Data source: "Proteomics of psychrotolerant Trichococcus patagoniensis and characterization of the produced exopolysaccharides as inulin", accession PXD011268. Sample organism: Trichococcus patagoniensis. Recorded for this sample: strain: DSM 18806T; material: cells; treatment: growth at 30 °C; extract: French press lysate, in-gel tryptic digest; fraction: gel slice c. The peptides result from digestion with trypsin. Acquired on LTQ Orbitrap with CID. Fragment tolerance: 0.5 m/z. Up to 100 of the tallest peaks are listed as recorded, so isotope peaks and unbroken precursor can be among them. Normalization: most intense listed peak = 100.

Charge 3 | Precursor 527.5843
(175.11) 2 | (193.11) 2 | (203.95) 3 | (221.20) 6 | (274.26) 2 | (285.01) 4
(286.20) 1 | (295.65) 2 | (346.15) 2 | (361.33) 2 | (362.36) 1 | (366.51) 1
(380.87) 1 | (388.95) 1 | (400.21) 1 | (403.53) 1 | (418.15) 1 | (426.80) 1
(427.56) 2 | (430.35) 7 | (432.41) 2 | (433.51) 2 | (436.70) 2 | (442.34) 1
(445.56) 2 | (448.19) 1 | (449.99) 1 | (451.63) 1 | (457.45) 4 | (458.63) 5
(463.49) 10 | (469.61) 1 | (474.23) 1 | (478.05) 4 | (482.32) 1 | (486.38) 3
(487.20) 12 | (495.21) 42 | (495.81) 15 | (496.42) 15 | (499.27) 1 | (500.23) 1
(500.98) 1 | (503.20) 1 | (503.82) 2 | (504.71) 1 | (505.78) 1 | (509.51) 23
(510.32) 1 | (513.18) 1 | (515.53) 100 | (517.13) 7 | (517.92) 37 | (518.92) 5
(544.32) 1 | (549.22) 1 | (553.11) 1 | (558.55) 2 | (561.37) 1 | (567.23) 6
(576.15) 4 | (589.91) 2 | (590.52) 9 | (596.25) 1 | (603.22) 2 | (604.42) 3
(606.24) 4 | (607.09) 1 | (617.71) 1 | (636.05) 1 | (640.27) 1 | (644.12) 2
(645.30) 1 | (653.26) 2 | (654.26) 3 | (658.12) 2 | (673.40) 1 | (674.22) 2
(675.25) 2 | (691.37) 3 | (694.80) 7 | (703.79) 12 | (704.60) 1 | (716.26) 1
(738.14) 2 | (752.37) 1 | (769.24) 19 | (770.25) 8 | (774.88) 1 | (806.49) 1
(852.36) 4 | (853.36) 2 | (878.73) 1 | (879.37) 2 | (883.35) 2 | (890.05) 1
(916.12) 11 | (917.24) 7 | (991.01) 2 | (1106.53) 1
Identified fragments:
- y2 +VR, 274.26
- y4 +GV, 430.35
- y6 +TC[+57.0215], 691.37
- b5-H2O, 457.45
- b10-H2O²⁺ or y9-H2O²⁺, 487.20
- y5 or b6, 590.52
- b14²⁺ or y13²⁺, 703.79
Call: SSTAKDANDTC[+57.0215]GVVR (very high, 99%)
Mods: carbamidomethylation on C11 | Elemental formula: C61H105N21O26S | Calculated monoisotopic mass: 1579.7260 Da | Intensity explained: 10% | Protein: Triosephosphate isomerase (tpiA, A0A2T5IN60) | Residues: 177-191 | Organism: Trichococcus patagoniensis | Observed mass: 1579.731 Da | Residues the ladder does not order: S1-D9, T10-C11, G12-V13, V14-R15